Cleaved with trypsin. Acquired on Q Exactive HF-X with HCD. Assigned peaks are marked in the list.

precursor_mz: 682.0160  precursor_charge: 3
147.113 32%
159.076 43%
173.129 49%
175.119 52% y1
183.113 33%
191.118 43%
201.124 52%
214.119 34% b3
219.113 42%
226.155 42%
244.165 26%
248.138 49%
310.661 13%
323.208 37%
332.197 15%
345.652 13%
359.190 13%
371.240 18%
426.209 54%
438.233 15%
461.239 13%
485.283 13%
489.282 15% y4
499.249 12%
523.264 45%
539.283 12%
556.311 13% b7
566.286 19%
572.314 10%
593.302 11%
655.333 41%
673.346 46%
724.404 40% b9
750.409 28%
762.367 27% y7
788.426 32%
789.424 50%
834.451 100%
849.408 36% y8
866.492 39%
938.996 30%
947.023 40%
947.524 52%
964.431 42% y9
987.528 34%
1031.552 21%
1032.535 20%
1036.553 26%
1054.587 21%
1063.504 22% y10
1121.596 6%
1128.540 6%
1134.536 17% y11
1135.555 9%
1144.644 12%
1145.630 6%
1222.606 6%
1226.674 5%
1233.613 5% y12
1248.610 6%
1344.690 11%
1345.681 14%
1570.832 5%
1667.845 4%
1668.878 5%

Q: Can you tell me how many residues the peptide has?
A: Number of residues: 22.

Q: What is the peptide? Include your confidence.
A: AAALAASPASVAVDSGSELNSR
Probability: 0.99
Not ruled out: none found

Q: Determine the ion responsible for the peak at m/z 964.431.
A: The identity of the m/z 964.431 peak is y9: the last 9 residues (DSGSELNSR), charge 1+.

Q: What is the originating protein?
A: T-box transcription factor TBX3 (Tbx3, P70324), residues 672 to 693.

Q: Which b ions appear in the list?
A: b3, b7 and b9.

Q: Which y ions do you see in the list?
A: y1, y4, y7, y8, y9, y10, y11 and y12.